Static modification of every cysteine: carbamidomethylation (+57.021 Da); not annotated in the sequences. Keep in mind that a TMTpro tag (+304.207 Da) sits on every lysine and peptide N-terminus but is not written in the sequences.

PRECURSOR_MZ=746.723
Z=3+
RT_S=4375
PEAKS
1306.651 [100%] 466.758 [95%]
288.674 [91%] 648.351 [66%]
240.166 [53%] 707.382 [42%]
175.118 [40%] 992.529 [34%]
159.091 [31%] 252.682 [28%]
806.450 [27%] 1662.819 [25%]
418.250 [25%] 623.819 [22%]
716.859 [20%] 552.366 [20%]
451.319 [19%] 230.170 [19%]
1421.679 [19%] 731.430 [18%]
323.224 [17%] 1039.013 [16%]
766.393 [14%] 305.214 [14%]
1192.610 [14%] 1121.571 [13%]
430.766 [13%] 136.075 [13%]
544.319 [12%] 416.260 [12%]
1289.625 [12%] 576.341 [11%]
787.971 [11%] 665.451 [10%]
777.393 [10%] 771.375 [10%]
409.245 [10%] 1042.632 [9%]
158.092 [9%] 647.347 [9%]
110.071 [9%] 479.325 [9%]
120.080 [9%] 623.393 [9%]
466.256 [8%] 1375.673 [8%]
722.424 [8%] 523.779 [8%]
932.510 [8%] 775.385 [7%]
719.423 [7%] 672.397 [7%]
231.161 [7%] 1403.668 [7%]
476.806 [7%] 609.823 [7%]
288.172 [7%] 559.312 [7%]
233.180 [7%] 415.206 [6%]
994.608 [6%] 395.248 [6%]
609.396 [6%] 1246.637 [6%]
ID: RN(deam)LQN(deam)NAEWVYQGAIR
Match probability: 99%
Molecular formula: C92[13C]7H153N27[15N]2O30 | Monoisotopic mass: 2237.1514 Da | Backbone bonds with an ion: 12 of 15 | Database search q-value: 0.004 | Source protein: Apolipoprotein B-100 (APOB, P04114) | Position in protein: 4106-4121 | Measured neutral mass: 2237.147 Da | Order not shown by the fragments: L3-Q4, G13-I15
Matched peaks: 136.075 -> imm Y | 158.092 -> y1-NH3 | 159.091 -> imm W | 175.118 -> y1 | 231.161 -> b1^2+ | 288.674 -> b2^2+ | 305.214 -> intact tag | 409.245 -> b4^2+ | 416.260 -> y4 | 466.758 -> b5^2+ | 523.779 -> b6^2+ | 544.319 -> y5 | 559.312 -> b2-NH3 | 576.341 -> b2 | 623.819 -> b8^2+ | 672.397 -> b3-NH3 | 707.382 -> y6 | 716.859 -> b9^2+ | 766.393 -> b10^2+ | 806.450 -> y7 | 932.510 -> b5 | 992.529 -> y8 | 1121.571 -> y9 | 1192.610 -> y10 | 1246.637 -> b8 | 1289.625 -> y11-NH3 | 1306.651 -> y11 | 1403.668 -> y12-H2O | 1421.679 -> y12 | 1662.819 -> y14

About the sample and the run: Taxon: Homo sapiens. Digestion protease: trypsin. Data were collected with HCD fragmentation on Orbitrap Exploris 480.